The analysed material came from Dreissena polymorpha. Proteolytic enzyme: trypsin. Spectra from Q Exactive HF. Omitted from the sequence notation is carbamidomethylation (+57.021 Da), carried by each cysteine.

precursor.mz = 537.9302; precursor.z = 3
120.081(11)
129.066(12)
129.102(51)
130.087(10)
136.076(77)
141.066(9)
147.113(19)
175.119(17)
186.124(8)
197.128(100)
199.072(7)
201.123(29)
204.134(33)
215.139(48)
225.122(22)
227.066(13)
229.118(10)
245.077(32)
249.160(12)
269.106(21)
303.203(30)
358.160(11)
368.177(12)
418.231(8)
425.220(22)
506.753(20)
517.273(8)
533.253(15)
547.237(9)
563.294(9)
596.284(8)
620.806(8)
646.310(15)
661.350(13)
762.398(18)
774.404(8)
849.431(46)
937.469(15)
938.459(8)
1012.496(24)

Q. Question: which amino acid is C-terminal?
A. Lysine, symbol K.

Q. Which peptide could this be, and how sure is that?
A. ELEDLYSTKDDVGK [0.99]

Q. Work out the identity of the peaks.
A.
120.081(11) [unknown]
129.066(12) [unknown]
129.102(51) [y1-H2O]
130.087(10) [y1-NH3]
136.076(77) [imm. Y]
141.066(9) [unknown]
147.113(19) [y1]
175.119(17) [unknown]
186.124(8) [y2-H2O]
197.128(100) [unknown]
199.072(7) [unknown]
201.123(29) [internal DL-CO]
204.134(33) [y2]
215.139(48) [a2]
225.122(22) [b2-H2O]
227.066(13) [internal ED-H2O]
229.118(10) [internal DL]
245.077(32) [internal ED]
249.160(12) [unknown]
269.106(21) [unknown]
303.203(30) [y3]
358.160(11) [internal LED]
368.177(12) [unknown]
418.231(8) [y4]
425.220(22) [y8^2+]
506.753(20) [y9^2+]
517.273(8) [unknown]
533.253(15) [y5]
547.237(9) [unknown]
563.294(9) [y10^2+]
596.284(8) [unknown]
620.806(8) [y11^2+]
646.310(15) [unknown]
661.350(13) [y6]
762.398(18) [y7]
774.404(8) [unknown]
849.431(46) [y8]
937.469(15) [unknown]
938.459(8) [unknown]
1012.496(24) [y9]

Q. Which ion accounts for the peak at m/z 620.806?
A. The ion y11^2+ accounts for m/z 620.806: the last 11 residues (DLYSTKDDVGK), charge 2+.